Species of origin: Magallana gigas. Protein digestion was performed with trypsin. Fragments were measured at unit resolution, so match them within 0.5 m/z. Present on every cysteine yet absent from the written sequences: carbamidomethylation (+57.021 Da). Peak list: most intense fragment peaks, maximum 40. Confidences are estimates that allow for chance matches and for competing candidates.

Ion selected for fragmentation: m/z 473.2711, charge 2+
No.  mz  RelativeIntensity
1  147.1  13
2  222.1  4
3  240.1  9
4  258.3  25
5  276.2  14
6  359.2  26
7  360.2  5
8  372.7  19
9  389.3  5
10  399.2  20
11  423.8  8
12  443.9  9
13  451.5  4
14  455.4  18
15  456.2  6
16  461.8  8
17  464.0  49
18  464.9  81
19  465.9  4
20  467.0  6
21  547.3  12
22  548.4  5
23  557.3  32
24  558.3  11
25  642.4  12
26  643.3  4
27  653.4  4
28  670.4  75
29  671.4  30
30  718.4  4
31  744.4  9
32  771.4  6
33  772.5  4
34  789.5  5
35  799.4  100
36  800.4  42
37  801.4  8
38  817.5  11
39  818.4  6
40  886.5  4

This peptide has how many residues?
8 residues.

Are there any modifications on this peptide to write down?
Nope.

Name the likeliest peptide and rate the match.
RIESALEK - very strong

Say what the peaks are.
147.1,y1
276.2,y2
389.3,y3
399.2,b3
464.0,parent-H2O++
547.3,y5
548.4,y5 isotope
557.3,b5
558.3,b5 isotope
642.4,a6
653.4,b6-NH3
670.4,b6
671.4,b6 isotope
789.5,y7
799.4,b7
800.4,b7 isotope

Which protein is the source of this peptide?
CCHC-type domain-containing protein (A0A8W8MKD4), residues 139 to 146 (not unique: other genes encoding it, 3).

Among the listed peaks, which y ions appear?
y1, y2, y3, y5 and y7.

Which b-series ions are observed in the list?
b3, b5, b6 and b7.